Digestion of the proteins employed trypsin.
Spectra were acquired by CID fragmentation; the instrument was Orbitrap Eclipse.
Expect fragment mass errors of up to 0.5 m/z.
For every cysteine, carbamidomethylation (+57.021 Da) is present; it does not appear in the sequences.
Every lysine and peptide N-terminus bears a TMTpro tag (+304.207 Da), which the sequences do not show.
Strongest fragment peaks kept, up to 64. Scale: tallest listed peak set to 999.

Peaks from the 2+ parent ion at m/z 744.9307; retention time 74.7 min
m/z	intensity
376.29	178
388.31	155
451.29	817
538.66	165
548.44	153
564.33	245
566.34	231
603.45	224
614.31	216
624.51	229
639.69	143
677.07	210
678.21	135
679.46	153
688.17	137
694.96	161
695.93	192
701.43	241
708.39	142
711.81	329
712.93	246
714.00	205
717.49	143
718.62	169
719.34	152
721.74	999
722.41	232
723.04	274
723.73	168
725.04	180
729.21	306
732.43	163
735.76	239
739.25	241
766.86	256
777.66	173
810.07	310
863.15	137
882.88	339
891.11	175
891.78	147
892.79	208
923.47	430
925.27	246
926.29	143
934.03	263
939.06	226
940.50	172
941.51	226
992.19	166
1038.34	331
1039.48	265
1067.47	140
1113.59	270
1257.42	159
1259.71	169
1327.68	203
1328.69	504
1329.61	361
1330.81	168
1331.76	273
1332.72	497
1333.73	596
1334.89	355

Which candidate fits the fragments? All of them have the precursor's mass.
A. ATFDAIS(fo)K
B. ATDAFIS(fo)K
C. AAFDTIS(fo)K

A; ATFDAIS(fo)K.

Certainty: 90%
Explained peaks:
* 451.29 = y1+
* 923.47 = b6+
* 1038.34 = b7+
* 1113.59 = y7+
* 1039.48 = b7+ M+1
* 739.25 = b4+
* 735.76 = prec-H2O++
* 566.34 = y2+
* 624.51 = b3+
* 376.29 = b1+
* 679.46 = y3+